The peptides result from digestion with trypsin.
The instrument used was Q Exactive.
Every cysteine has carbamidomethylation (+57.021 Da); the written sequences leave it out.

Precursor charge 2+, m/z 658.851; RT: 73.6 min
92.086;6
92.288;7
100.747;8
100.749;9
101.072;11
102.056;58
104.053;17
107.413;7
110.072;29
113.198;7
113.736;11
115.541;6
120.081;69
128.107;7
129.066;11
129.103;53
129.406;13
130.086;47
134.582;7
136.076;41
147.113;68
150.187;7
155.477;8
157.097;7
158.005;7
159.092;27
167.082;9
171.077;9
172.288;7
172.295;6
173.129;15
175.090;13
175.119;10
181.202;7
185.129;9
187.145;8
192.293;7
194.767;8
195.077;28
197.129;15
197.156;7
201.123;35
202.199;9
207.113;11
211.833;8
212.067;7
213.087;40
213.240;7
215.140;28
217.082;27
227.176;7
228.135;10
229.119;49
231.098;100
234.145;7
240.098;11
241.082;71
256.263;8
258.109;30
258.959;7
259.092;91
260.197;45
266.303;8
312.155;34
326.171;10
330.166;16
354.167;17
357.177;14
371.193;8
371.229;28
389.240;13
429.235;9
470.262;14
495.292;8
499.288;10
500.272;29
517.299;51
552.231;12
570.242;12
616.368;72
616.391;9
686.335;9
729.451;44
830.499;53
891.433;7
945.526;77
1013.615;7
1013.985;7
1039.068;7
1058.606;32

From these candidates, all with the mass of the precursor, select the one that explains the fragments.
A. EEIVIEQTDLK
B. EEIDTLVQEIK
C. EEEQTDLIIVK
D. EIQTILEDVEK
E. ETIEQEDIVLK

(B)
Looking at matched b and y ions, we get 5 for A, 10 for B, 3 for C, 2 for D and 3 for E.

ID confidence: 0.99
Ions assigned: a2 = 231.098, b2 = 259.092, y8 = 945.526, y5 = 616.368, b2-H2O = 241.082, y1 = 147.113, a1 = 102.056, y7 = 830.499, y1-H2O = 129.103, y4 = 517.299, internal ID = 229.119, y1-NH3 = 130.086, y2 = 260.197, y6 = 729.451, internal ID-CO = 201.123, internal IDT-H2O = 312.155, y9 = 1058.606, internal QE = 258.109, y4-NH3 = 500.272, y3-H2O = 371.229, internal TL = 215.140, internal DT = 217.082, b3-H2O = 354.167, internal IDT = 330.166, internal TL-H2O = 197.129, internal LVQE = 470.262, internal VQE = 357.177, y3 = 389.240, b5-H2O = 570.242, imm Q = 101.072, internal QE-H2O = 240.098, internal VQ = 228.135, y4-H2O = 499.288, internal DTLV = 429.235, internal TL-CO = 187.145, internal QEI = 371.193